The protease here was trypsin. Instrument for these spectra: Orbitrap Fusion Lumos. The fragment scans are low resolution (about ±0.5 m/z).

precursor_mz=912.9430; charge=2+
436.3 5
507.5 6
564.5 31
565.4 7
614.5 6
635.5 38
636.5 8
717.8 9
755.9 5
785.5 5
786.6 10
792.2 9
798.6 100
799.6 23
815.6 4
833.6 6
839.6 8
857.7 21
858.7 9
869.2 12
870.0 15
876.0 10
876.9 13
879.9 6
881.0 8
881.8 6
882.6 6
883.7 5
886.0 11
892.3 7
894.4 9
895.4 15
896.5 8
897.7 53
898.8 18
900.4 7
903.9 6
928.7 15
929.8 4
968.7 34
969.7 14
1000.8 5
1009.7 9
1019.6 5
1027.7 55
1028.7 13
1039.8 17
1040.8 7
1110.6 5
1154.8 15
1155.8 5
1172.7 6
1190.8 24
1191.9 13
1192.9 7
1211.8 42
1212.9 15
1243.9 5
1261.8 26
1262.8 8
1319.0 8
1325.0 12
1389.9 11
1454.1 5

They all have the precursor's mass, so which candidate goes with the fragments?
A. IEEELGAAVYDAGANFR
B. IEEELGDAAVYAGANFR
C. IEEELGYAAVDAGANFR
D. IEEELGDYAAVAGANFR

Answer: B

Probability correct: 0.99
Assignments: 436.3 = y3, 507.5 = y4, 564.5 = y5, 565.4 = y5 M+1, 614.5 = b5, 635.5 = y6, 636.5 = y6 M+1, 786.6 = b7, 792.2 = y15²⁺, 798.6 = y7, 799.6 = y7 M+1, 839.6 = b8-H2O, 857.7 = b8, 858.7 = b8 M+1, 897.7 = y8, 898.8 = y8 M+1, 928.7 = b9, 929.8 = b9 M+1, 968.7 = y9, 969.7 = y9 M+1, 1009.7 = b10-H2O, 1027.7 = b10, 1028.7 = b10 M+1, 1039.8 = y10, 1040.8 = y10 M+1, 1154.8 = y11, 1155.8 = y11 M+1, 1190.8 = b11, 1191.9 = b11 M+1, 1211.8 = y12, 1212.9 = y12 M+1, 1243.9 = b12-H2O, 1261.8 = b12, 1262.8 = b12 M+1, 1319.0 = b13, 1325.0 = y13, 1389.9 = b14